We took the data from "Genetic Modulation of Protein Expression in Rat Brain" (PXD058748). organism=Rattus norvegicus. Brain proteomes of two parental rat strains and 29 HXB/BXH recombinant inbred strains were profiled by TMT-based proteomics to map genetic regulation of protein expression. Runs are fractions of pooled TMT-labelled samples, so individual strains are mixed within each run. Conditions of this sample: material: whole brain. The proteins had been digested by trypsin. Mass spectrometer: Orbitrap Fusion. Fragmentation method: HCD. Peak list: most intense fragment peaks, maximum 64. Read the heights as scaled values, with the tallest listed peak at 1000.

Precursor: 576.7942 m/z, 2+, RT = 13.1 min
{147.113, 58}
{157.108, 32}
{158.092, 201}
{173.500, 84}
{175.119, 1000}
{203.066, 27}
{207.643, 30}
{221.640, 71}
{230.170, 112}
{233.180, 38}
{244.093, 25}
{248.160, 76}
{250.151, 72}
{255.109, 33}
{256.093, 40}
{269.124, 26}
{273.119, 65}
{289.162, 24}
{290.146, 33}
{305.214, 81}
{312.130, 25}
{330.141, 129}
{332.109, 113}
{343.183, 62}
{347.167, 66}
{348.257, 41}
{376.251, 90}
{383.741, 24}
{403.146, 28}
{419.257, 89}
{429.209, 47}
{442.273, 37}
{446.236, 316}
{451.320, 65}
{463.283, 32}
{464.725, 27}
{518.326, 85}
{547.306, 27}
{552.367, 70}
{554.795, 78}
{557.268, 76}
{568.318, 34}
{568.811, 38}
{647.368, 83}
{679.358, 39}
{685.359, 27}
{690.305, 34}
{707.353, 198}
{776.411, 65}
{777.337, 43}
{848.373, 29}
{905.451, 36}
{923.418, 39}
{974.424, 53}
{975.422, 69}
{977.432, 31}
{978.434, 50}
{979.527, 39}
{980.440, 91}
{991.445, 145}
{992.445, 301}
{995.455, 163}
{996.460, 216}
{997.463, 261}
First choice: [TMTpro]-ASDEVGDR [0.99]
Theoretical neutral mass: 1151.5743 Da
Precursor error: -0.4 ppm
Share of listed intensity explained: 46%
Bonds covered: 6 of 7
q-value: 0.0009
Peak identities:
mz,ion
157.108,y1-H2O
158.092,y1-NH3
175.119,y1
203.066,internal SD
273.119,y2-NH3
290.146,y2
305.214,intact tag
330.141,y3-NH3
332.109,internal SDE
347.167,y3
348.257,a1
376.251,b1
429.209,y4-NH3
446.236,y4
463.283,b2
557.268,y5-H2O
679.358,a4
690.305,y6
707.353,b4
777.337,y7